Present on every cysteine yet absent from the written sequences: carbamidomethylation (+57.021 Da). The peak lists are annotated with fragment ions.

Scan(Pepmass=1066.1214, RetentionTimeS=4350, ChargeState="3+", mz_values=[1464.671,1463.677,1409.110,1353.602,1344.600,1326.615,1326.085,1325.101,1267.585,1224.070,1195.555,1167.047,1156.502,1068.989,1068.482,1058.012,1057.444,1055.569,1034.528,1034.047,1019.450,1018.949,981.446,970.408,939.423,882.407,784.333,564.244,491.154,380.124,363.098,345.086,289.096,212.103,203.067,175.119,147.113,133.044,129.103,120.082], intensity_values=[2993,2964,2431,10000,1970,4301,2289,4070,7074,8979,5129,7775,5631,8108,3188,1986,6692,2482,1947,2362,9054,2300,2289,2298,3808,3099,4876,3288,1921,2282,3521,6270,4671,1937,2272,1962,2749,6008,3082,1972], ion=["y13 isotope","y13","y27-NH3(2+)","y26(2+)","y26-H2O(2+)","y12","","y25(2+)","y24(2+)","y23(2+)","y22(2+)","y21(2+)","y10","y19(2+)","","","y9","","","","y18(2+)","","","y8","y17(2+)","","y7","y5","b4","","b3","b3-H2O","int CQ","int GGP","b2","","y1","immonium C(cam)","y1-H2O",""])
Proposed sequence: DSCQGDSGGPVVCN[+0.9840]GELHGIVSWGYGCAEK (55%)

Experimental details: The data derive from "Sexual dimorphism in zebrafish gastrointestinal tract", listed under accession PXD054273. Species: Danio rerio. Sample conditions: material: gastrointestinal tract. Digested with trypsin. Instrument and fragmentation method: Q Exactive HF, HCD.